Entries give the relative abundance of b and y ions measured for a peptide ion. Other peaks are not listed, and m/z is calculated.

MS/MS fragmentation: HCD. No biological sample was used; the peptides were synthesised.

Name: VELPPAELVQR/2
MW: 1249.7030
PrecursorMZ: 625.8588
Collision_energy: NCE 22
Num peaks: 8
229.118 18 b2
342.202 13 b3
439.255 2 b4
455.261 100 y8²⁺
511.803 25 y9²⁺
812.462 9 y7
909.515 32 y8
1022.599 5 y9

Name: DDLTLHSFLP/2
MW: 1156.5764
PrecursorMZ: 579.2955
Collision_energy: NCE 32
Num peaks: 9
116.071 100 y1
229.155 7 y2
231.061 5 b2
344.145 1 b3
445.193 3 b4
695.336 9 b6
782.368 12 b7
929.436 16 b8
1042.520 12 b9

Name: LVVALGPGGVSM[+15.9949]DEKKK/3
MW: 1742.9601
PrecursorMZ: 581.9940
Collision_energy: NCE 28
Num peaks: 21
147.113 3 y1
213.160 55 b2
275.208 4 y2
312.228 14 b3
383.265 12 b4
403.303 2 y3
496.349 3 b5
519.268 1 y9²⁺
532.345 3 y4
547.779 2 y10²⁺
596.306 37 y11²⁺
624.816 84 y12²⁺
681.358 51 y13²⁺
716.877 54 y14²⁺
766.411 100 y15²⁺
815.945 6 y16²⁺
881.440 5 y7
1037.530 1 y9
1094.551 2 y10
1191.604 4 y11
1248.625 3 y12

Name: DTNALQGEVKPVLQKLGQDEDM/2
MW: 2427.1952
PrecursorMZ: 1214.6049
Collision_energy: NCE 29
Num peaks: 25
331.125 22 b3
402.162 100 b4
515.246 56 b5
643.305 22 b6
694.235 22 y6
807.319 33 y7
829.369 33 b8
867.991 22 b16²⁺
893.456 11 y16²⁺
928.437 44 b9
935.414 33 y8
957.485 22 y17²⁺
960.531 22 b18²⁺
1014.028 22 y18²⁺
1018.045 78 b19²⁺
1049.546 11 y19²⁺
1063.472 11 y9
1082.566 22 b20²⁺
1106.568 22 y20²⁺
1140.079 89 b21²⁺
1157.091 33 y21²⁺
1176.557 22 y10
1252.653 11 b12
1372.678 56 y12
1500.773 11 y13

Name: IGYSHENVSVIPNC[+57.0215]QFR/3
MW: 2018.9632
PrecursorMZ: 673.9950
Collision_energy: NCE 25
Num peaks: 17
411.190 50 y6²⁺
450.714 2 b8²⁺
467.732 8 y7²⁺
494.230 6 b9²⁺
543.764 6 b10²⁺
600.306 2 b11²⁺
610.277 3 y4
724.320 5 y5
801.353 2 b7
821.372 100 y6
900.421 5 b8
934.456 8 y7
987.453 7 b9
1033.525 2 y8
1086.521 24 b10
1120.557 1 y9
1199.605 10 b11

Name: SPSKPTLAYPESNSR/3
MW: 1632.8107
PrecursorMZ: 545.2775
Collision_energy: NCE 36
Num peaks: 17
175.119 6 y1
185.092 7 b2
262.151 2 y2
272.124 1 b3
345.164 40 y6²⁺
376.194 2 y3
400.219 5 b4
426.696 1 y7²⁺
463.226 33 y4
592.269 35 y5
598.320 3 b6
689.321 100 y6
711.404 5 b7
782.441 22 b8
852.385 9 y7
923.422 3 y8
945.504 3 b9

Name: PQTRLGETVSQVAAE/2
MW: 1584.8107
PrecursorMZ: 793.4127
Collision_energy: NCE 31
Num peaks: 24
148.060 26 y1
219.098 24 y2
226.119 10 b2
290.135 10 y3
327.166 3 b3
389.203 6 y4
442.235 13 b8²⁺
483.267 10 b4
491.769 23 b9²⁺
517.262 4 y5
535.285 24 b10²⁺
596.352 4 b5
599.315 100 b11²⁺
648.849 48 b12²⁺
653.373 3 b6
684.367 24 b13²⁺
719.886 8 b14²⁺
782.416 16 b7
883.463 15 b8
982.532 33 b9
1069.564 16 b10
1197.622 34 b11
1296.691 14 b12
1367.728 9 b13

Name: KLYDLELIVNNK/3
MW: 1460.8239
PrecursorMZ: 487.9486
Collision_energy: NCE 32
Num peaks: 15
147.113 9 y1
242.186 4 b2
261.156 21 y2
294.179 3 y5²⁺
375.199 38 y3
405.250 6 b3
474.267 100 y4
520.277 26 b4
587.351 55 y5
633.361 31 b5
700.435 22 y6
762.403 48 b6
829.478 6 y7
875.487 26 b7
988.571 2 b8

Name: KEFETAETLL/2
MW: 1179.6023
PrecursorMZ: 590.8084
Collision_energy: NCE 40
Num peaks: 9
132.102 100 y1
245.186 54 y2
258.145 33 b2
405.213 33 b3
534.256 33 b4
635.304 52 b5
706.341 76 b6
835.383 54 b7
936.431 31 b8

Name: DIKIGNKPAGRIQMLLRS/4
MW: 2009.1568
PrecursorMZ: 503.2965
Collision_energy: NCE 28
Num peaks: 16
106.050 4 y1
229.118 6 b2
414.576 54 y11³⁺
457.275 4 y12³⁺
470.297 7 b4
514.296 13 y14³⁺
537.316 6 y9²⁺
551.991 35 y15³⁺
572.835 13 y10²⁺
594.689 54 y16³⁺
621.361 100 y11²⁺
632.380 4 b12²⁺
635.712 2 b17³⁺
641.362 6 b6
769.457 6 b7
770.941 4 y14²⁺

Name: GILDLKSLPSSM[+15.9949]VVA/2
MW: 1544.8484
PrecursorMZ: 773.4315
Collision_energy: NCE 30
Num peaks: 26
171.113 32 b2
189.123 32 y2
284.197 21 b3
288.192 6 y3
399.224 36 b4
435.227 4 y4
469.289 6 b9²⁺
512.308 31 b5
512.805 5 b10²⁺
556.322 17 b11²⁺
629.839 48 b12²⁺
640.403 12 b6
679.373 12 b13²⁺
706.344 56 y7
727.435 22 b7
728.908 6 b14²⁺
819.428 6 y8
840.519 100 b8
937.572 4 b9
1024.604 22 b10
1034.555 5 y10
1111.636 19 b11
1147.639 5 y11
1258.671 49 b12
1262.666 8 y12
1357.740 19 b13

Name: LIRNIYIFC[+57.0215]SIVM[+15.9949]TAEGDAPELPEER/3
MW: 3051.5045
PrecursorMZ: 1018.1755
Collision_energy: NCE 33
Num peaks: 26
175.119 35 y1
227.175 6 b2
304.162 35 y2
383.277 8 b3
435.222 13 y7²⁺
497.319 7 b4
530.257 92 y4
610.404 8 b5
643.341 47 y5
772.384 11 y6
773.467 29 b6
869.436 100 y7
886.551 50 b7
940.473 80 y8
971.002 5 b16²⁺
999.513 5 b17²⁺
1033.619 23 b8
1055.500 15 y9
1112.522 48 y10
1193.650 14 b9
1241.564 37 y11
1280.682 21 b10
1312.602 17 y12
1393.766 20 b11
1413.649 16 y13
1492.834 17 b12

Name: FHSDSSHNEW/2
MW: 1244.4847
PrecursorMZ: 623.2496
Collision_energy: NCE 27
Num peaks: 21
205.097 6 y1
285.135 100 b2
334.140 3 y2
372.167 9 b3
399.662 7 b7²⁺
448.183 11 y3
456.683 26 b8²⁺
487.194 5 b4
521.205 83 b9²⁺
549.715 46 y9²⁺
574.226 2 b5
585.242 6 y4
661.258 3 b6
672.274 3 y5
759.306 7 y6
798.317 9 b7
874.333 8 y7
912.359 8 b8
961.365 73 y8
1041.402 5 b9
1098.424 2 y9

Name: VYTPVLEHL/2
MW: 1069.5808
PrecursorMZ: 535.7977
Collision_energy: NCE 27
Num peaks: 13
132.102 3 y1
263.139 57 b2
269.161 12 y2
354.208 25 y6²⁺
364.187 27 b3
398.203 6 y3
404.732 31 y7²⁺
461.239 4 b4
511.287 13 y4
610.356 10 y5
707.409 100 y6
808.456 73 y7
971.520 12 y8